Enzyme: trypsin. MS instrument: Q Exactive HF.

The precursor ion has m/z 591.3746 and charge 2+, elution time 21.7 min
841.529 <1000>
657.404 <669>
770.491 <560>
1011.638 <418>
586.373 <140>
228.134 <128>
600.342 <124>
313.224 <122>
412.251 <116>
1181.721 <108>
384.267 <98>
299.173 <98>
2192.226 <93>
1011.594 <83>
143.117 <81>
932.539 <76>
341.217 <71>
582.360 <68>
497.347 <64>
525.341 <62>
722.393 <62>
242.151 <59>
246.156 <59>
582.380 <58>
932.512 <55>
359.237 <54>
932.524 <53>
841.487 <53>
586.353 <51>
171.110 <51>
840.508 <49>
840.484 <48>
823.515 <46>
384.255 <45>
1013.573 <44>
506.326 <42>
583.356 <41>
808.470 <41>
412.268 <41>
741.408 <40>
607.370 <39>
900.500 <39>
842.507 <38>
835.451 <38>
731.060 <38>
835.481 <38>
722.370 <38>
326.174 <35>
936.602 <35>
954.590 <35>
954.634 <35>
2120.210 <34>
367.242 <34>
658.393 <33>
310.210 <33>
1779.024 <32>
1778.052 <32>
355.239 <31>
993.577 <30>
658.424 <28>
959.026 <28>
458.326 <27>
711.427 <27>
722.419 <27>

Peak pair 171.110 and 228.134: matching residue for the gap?
The interval measures 57.024 and matches glycine (G), residue mass 57.021.

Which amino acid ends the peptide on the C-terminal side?
Residue: arginine (R).

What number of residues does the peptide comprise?
The peptide has 12 residues.

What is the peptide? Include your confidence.
GIGLAIAQVLAR
Conf.: very strong

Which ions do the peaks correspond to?
y(8) at 841.529, y(6) at 657.404, y(7) at 770.491, y(10) at 1011.638, y(5) at 586.373, b(3) at 228.134, a(4) at 313.224, b(5) at 412.251, int AQV at 299.173, a(2) at 143.117, b(4) at 341.217, p-H2O^2 at 582.360, a(6) at 497.347, b(6) at 525.341, int GLA at 242.151, y(2) at 246.156, y(3) at 359.237, b(2) at 171.110, b(9) at 823.515, y(10)^2 at 506.326, b(10) at 936.602

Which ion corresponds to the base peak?
The m/z 841.529 peak is y(8), meaning the last 8 residues (AIAQVLAR), charge 1+.

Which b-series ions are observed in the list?
b2, b3, b4, b5, b6, b9 and b10.